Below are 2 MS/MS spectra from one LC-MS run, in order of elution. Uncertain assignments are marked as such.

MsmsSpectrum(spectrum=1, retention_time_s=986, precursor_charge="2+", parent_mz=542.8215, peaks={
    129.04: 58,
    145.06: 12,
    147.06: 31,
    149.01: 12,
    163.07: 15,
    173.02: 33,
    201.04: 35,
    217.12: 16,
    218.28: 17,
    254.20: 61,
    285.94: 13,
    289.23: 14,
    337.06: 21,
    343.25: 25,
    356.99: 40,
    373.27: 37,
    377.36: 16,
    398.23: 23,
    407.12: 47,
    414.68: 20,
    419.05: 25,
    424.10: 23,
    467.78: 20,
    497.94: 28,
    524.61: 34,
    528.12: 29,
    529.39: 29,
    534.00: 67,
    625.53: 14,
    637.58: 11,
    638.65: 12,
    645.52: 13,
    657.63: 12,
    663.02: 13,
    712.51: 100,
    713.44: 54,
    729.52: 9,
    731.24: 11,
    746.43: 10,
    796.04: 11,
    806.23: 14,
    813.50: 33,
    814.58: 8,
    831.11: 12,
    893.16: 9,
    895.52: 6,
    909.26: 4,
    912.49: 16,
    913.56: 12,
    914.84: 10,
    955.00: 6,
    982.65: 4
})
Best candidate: ATVTPSPVKGK, probability 75% or another sequence or form, probability 25%
Assigned peaks: 129.04 is y1-H2O+, 145.06 is a2+, 147.06 is y1+, 173.02 is b2+, 254.20 is b3-H2O+, 356.99 is y7++, 373.27 is b4+, 407.12 is y8++, 528.12 is y5+, 534.00 is p-H2O++, 712.51 is y7+, 713.44 is y7+ M+1, 813.50 is y8+, 814.58 is y8+ M+1, 895.52 is y9-NH3+, 912.49 is y9+, 913.56 is y9+ M+1

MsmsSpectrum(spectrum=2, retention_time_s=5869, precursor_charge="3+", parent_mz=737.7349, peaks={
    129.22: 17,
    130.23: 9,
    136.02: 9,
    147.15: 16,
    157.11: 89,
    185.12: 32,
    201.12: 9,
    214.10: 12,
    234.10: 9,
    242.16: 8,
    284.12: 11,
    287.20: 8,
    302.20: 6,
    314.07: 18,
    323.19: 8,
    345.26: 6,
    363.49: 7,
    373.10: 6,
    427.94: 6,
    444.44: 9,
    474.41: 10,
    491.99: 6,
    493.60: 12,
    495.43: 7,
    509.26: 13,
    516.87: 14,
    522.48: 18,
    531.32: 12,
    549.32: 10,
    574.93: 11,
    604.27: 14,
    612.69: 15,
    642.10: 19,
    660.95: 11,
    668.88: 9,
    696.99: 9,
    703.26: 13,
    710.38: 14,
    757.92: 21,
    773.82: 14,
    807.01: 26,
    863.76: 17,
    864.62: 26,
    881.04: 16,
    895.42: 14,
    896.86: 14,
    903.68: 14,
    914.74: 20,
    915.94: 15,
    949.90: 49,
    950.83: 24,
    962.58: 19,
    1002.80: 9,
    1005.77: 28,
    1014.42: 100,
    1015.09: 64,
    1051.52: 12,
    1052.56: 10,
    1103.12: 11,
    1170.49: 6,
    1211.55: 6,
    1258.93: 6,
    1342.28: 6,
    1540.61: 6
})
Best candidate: ALEATIEYIKQELTVFQSK, probability 95%
Modifications: none
Molecular formula: C101H163N23O32
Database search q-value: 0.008
Species: Mus musculus
Order taken from the database: A1-L2, A4-T5, K10-V15, F16-Q17
Assigned peaks: 136.02 is immonium Y, 147.15 is y1+, 157.11 is a2+, 185.12 is b2+, 234.10 is y2+, 314.07 is b3+, 345.26 is y3-NH3+, 495.43 is y12+++, 509.26 is y4+, 531.32 is y9-H2O++, 604.27 is y10++, 660.95 is y11++, 710.38 is b7-H2O+, 807.01 is y13++, 863.76 is y14++, 949.90 is y16++, 1014.42 is y17++

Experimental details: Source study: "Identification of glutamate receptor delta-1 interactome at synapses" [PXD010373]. Sample origin: Mus musculus. The digestion used trypsin. For these measurements the instrument was Orbitrap Fusion Lumos and fragmentation was done by HCD. The fragment scans are low resolution (about ±0.5 m/z).